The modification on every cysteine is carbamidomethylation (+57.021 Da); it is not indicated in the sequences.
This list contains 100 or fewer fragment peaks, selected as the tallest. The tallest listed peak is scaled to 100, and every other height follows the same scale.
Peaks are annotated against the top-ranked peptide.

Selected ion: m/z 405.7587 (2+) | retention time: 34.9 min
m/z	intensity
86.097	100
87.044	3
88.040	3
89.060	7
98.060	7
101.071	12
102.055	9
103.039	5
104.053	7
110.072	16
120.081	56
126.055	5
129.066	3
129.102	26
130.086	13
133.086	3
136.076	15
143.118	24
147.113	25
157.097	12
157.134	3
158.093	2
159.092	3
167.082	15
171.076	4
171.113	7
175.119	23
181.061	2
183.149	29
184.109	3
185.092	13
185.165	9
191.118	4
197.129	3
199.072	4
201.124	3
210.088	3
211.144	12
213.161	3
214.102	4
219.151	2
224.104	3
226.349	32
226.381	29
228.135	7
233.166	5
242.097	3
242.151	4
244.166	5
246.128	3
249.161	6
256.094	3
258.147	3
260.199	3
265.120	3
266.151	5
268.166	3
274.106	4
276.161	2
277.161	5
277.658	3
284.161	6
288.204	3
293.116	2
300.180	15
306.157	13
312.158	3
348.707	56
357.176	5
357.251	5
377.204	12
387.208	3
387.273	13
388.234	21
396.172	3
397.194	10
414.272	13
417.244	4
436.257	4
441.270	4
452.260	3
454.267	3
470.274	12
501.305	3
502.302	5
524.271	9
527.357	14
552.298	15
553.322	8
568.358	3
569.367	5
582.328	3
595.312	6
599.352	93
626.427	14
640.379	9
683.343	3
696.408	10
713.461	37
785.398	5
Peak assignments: 86.097 L/I immonium, 713.461 y7, 129.102 y1-H2O, 147.113 y1, 167.082 b2-H2O, 626.427 y6, 527.357 y5, 414.272 y4, 130.086 y1-NH3, 185.092 b2, 157.097 a2, 284.161 b3, 357.251 y3, 266.151 b3-H2O, 436.257 b5-H2O, 454.267 b5, 268.166 internal-LGP, 260.199 y2
Candidate peptides:
1. PSVLGPLK	0.99
PTMs: none; Chemical formula: C38H67N9O10; Monoisotopic mass: 809.5011 Da; Precursor error: +2.2 ppm; Matched intensity: 29%; Backbone bonds with an ion: 7 of 7; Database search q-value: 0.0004; Precursor neutral mass: 809.503 Da; Order taken from the database: none

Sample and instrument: Sample source (organism): Homo sapiens. Recorded for this sample: strain: MCF7; material: cells; extract: pan-14-3-3 immunoprecipitation. Proteolytic enzyme: trypsin. For these measurements the instrument was Orbitrap Exploris 480 and fragmentation was done by HCD.